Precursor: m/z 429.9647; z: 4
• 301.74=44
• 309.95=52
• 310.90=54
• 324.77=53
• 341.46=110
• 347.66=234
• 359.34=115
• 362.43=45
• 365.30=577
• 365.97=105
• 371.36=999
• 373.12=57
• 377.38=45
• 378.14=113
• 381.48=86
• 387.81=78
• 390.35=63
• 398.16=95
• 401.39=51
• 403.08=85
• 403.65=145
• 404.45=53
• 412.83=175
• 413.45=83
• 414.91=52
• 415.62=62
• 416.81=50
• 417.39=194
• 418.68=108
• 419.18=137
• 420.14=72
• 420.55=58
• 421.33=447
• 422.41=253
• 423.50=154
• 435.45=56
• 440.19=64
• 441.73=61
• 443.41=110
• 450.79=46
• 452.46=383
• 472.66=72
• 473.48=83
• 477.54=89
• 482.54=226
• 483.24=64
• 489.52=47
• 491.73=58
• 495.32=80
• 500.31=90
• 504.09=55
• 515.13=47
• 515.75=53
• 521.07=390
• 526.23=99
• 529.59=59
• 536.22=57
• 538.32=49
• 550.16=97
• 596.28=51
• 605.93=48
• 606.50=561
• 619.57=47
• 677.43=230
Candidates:
1. [TMTpro]-EGDAHGQVHSYGR - fairly high, 90%
Modified residues: a TMTpro tag on the N-terminus | Error: -0.2 ppm | Source protein: Peroxisomal ATPase PEX1 (Pex1, Q5BL07) | Protein positions: 192-204 | Taxon: Mus musculus | Measured neutral mass: 1715.830 Da
Explained peaks: 482.54 y4, 619.57 y5, 452.46 y8++, 521.07 y9++, 371.36 y10+++, 606.50 b3, 677.43 b4, 500.31 b7++, 550.16 b8++, 473.48 b2-H2O

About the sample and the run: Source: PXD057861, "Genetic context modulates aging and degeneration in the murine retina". Material from Mus musculus was analysed. Recorded for this sample: material: retina; mixed conditions: nine mouse strains at 4, 12 and 18 months, both sexes, plus pooled carrier channel. Digestion: trypsin. For these measurements the instrument was Orbitrap Eclipse and fragmentation was done by CID. Fragment tolerance: 0.5 m/z.